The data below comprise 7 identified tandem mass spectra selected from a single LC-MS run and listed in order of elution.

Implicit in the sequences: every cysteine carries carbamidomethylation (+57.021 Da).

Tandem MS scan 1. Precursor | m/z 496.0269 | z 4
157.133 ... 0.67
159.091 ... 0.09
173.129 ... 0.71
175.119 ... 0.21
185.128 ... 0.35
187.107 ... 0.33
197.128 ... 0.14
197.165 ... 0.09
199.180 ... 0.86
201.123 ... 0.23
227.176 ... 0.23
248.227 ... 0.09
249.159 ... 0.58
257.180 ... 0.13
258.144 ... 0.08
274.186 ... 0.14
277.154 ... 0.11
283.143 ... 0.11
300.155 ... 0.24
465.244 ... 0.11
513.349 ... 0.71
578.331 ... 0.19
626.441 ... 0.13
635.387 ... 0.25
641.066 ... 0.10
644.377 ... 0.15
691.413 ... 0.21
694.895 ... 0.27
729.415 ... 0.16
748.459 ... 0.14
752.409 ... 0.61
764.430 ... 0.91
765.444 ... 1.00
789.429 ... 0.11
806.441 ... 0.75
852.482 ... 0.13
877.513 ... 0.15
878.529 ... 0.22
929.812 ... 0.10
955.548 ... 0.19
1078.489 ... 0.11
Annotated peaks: 175.119 is y1 | 249.159 is a2 | 257.180 is y4++ | 277.154 is b2 | 513.349 is y4 | 626.441 is y5 | 644.377 is y11++ | 694.895 is y12++ | 752.409 is y13++ | 852.482 is y15++ | 955.548 is y8
Ranked matches: {"LYSIDTFGKEEALPLKR at M+1": 0.99}

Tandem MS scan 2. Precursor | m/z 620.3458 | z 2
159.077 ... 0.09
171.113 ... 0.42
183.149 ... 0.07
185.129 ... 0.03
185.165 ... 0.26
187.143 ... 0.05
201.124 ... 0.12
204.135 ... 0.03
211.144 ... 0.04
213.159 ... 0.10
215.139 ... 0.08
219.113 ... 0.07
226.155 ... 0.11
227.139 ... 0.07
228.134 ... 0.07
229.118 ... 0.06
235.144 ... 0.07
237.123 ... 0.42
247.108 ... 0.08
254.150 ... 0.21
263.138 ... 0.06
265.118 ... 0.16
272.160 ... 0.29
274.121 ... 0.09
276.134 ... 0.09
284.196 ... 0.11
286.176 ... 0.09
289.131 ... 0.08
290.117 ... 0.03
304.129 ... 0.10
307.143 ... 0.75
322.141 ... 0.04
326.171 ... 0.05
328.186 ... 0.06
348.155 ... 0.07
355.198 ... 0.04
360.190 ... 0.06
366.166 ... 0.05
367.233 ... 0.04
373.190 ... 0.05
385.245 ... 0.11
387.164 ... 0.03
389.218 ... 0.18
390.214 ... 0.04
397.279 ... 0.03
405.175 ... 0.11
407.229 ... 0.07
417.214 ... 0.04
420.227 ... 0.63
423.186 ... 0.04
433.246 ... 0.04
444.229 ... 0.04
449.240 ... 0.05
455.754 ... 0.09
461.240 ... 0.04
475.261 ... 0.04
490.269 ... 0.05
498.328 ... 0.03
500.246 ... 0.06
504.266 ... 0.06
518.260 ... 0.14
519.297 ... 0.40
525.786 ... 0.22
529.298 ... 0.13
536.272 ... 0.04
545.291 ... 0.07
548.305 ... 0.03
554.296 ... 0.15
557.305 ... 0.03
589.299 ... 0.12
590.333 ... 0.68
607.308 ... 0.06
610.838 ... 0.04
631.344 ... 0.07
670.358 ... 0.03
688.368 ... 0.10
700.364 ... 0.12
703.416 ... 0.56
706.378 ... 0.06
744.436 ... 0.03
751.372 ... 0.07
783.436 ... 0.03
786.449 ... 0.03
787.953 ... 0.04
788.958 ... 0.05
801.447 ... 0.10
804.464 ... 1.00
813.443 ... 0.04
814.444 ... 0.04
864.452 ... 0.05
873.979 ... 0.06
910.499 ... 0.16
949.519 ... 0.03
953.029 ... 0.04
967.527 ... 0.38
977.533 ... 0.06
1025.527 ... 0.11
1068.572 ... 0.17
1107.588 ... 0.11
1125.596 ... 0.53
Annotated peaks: 159.077 is internal GT | 171.113 is b2 | 185.129 is internal LA | 185.165 is internal VL-CO | 187.143 is internal TL-CO | 213.159 is internal VL | 215.139 is internal TL | 237.123 is internal TY-CO | 247.108 is internal TY-H2O | 254.150 is b3-H2O | 265.118 is internal TY | 272.160 is b3 | 274.121 is internal LC | 284.196 is internal LAV | 286.176 is internal TLA | 289.131 is y2-H2O | 290.117 is y2-NH3 | 304.129 is internal GTY-H2O | 307.143 is y2 | 322.141 is internal GTY | 348.155 is internal TYT-H2O | 366.166 is internal TYT | 373.190 is internal VLC | 385.245 is internal TLAV | 397.279 is internal LAVL | 417.214 is b4-H2O | 420.227 is y3 | 423.186 is internal GTYT | 444.229 is internal AVLC | 449.240 is internal YTLA | 475.261 is y8-H2O++ | 518.260 is b5-H2O | 519.297 is y4 | 525.786 is y9-H2O++ | 536.272 is b5 | 554.296 is y10-H2O++ | 590.333 is y5 | 610.838 is prec-H2O++ | 631.344 is b6-H2O | 703.416 is y6 | 786.449 is y7-H2O | 801.447 is b8-H2O | 804.464 is y7 | 949.519 is y8-H2O | 967.527 is y8 | 1068.572 is y9 | 1107.588 is y10-H2O | 1125.596 is y10
Ranked matches: {"IGTYTLAVLCK at M+1": 0.99}

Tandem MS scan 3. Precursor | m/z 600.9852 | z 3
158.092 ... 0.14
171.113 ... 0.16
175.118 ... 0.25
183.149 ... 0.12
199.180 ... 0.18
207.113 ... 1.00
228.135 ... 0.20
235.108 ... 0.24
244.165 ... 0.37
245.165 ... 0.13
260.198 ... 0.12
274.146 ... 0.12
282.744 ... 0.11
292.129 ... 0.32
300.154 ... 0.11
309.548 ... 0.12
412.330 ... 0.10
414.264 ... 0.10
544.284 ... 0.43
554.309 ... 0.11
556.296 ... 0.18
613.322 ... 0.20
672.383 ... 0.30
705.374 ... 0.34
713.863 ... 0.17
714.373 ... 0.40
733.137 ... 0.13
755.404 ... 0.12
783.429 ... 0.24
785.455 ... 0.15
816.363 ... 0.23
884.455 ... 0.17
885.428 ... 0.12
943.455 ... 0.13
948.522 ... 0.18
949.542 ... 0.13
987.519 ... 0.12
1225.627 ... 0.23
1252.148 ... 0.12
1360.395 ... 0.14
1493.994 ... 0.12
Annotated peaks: 158.092 is y1-NH3 | 171.113 is internal VA | 175.118 is y1 | 207.113 is a2 | 228.135 is internal IN | 235.108 is b2 | 292.129 is b3 | 544.284 is y5 | 556.296 is y9++ | 613.322 is y10++ | 672.383 is y6 | 705.374 is y12++ | 783.429 is y14++ | 785.455 is y7 | 948.522 is y8 | 1225.627 is y10
Ranked matches: {"SFGVAINYYIKGPTNR at M+1": 0.99}

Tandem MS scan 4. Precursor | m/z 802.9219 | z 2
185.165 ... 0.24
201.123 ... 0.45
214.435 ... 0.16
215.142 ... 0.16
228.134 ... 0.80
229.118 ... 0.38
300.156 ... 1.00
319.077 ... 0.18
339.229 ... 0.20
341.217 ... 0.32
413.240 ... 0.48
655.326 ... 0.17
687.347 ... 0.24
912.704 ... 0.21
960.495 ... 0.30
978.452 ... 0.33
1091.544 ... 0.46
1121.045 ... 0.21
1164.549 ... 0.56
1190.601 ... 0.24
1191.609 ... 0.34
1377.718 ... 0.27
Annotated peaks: 201.123 is a2 | 229.118 is b2 | 300.156 is b3 | 413.240 is b4 | 960.495 is y8 | 1091.544 is y9 | 1190.601 is y10 | 1191.609 is y10 13C
Ranked matches: {"DIALVMDKELDVNK at M+2": 0.85}

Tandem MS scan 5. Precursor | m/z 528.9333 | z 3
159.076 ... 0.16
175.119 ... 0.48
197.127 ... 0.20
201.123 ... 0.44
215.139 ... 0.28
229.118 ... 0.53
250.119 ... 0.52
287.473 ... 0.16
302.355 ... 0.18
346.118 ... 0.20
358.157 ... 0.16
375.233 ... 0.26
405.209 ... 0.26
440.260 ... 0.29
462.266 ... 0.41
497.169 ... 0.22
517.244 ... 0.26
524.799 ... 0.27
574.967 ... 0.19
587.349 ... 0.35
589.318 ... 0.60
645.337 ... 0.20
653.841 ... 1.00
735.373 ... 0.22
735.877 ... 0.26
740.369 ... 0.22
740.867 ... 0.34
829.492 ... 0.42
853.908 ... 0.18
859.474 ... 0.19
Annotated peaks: 175.119 is y1 | 250.119 is a2 | 405.209 is y3 | 524.799 is y8++ | 589.318 is y9++ | 653.841 is y10++ | 735.373 is y11++ | 735.877 is y11++ 13C
Ranked matches: {"NYEELRNFLTER at M+1": 0.99}

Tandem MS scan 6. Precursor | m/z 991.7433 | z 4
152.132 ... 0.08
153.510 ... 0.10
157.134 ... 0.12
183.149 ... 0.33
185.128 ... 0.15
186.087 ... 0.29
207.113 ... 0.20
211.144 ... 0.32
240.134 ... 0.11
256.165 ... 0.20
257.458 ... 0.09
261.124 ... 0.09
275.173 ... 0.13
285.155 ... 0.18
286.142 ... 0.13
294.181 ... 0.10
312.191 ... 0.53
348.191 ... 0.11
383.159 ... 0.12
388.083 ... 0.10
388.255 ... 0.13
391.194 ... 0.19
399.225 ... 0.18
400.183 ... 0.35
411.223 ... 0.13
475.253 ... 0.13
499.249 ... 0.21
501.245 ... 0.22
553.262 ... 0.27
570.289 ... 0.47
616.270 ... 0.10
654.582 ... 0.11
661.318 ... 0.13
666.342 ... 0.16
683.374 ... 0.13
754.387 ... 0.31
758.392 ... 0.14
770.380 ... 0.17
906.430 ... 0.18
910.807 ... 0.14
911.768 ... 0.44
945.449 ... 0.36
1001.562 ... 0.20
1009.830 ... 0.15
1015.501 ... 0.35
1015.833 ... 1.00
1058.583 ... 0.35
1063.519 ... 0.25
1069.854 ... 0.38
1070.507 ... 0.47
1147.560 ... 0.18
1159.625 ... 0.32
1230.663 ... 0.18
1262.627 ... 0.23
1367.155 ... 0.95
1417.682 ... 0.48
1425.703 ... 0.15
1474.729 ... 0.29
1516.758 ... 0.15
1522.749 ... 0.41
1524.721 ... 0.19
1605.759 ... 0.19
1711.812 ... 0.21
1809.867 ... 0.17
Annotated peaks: 157.134 is internal AI-CO | 183.149 is internal PI-CO | 185.128 is internal AI | 186.087 is b2 | 211.144 is internal PI | 256.165 is internal AIA | 261.124 is internal YP | 285.155 is b3 | 286.142 is internal DVA | 294.181 is internal PIT-H2O | 312.191 is internal PIT | 348.191 is internal IAY | 383.159 is b4-NH3 | 399.225 is internal DVAI | 400.183 is b4 | 475.253 is internal YPIT | 499.249 is b5 | 501.245 is y3 | 553.262 is b6-NH3 | 570.289 is b6 | 616.270 is y4 | 666.342 is b7-NH3 | 683.374 is b7 | 911.768 is y23+++ | 945.449 is y24+++ | 1015.501 is y26+++ | 1015.833 is y26+++ 13C | 1063.519 is y8 | 1069.854 is y27+++ | 1262.627 is y10 | 1367.155 is y23++ | 1417.682 is y24++ | 1522.749 is y26++ | 1809.867 is y15
Ranked matches: {"ANVDVAIAYPITPQSETMHLVGDLYAQGYVKDYYR at M+3": 0.90}

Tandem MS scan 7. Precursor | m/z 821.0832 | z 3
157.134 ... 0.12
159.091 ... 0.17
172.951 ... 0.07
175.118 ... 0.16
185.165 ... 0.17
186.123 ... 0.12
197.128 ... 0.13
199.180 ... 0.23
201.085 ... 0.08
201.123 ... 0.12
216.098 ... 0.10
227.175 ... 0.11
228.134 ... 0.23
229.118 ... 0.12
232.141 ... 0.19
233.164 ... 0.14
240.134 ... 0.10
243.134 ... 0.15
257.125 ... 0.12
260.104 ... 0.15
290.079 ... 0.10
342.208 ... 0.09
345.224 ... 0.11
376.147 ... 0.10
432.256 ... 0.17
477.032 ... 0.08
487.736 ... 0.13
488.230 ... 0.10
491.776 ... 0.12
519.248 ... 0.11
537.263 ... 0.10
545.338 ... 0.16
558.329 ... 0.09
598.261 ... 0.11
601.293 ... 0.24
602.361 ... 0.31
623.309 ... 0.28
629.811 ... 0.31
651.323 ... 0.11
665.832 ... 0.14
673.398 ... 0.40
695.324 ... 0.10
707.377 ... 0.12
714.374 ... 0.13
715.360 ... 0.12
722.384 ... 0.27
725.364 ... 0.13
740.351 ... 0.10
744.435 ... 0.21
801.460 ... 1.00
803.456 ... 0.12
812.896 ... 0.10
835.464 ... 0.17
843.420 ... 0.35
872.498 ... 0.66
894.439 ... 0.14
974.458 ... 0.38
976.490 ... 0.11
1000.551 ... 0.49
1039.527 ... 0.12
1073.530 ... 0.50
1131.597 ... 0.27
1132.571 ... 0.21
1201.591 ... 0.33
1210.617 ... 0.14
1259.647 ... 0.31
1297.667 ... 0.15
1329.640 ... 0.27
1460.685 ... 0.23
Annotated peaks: 175.118 is y1 | 201.123 is internal LS | 228.134 is internal VQ | 229.118 is internal EV | 232.141 is y2 | 243.134 is internal LE | 257.125 is internal QGA | 260.104 is internal MQ | 345.224 is y3 | 432.256 is y4 | 487.736 is b8++ | 491.776 is y11-H2O++ | 537.263 is b9++ | 545.338 is y5 | 601.293 is b5 | 602.361 is y6 | 629.811 is b11++ | 673.398 is y7 | 714.374 is b6 | 744.435 is y8 | 801.460 is y9 | 843.420 is b7 | 872.498 is y10 | 974.458 is b8 | 1000.551 is y11 | 1073.530 is b9 | 1131.597 is y12 | 1201.591 is b10 | 1259.647 is y14 | 1329.640 is b12 | 1460.685 is b13
Ranked matches: {"SEREVLEMVQGAMQAGAAGLSIGR at M+1": 0.99}

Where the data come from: The sample was taken from Aquifex aeolicus. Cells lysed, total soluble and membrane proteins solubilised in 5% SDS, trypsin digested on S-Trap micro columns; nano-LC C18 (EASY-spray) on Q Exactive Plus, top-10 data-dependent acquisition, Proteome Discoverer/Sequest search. Sample conditions: strain: VF5; material: cells; medium: SME mineral medium with H2/CO2 and thiosulfate; time: late exponential phase; extract: soluble fraction. The proteins had been digested by trypsin. Fragmentation mode: HCD.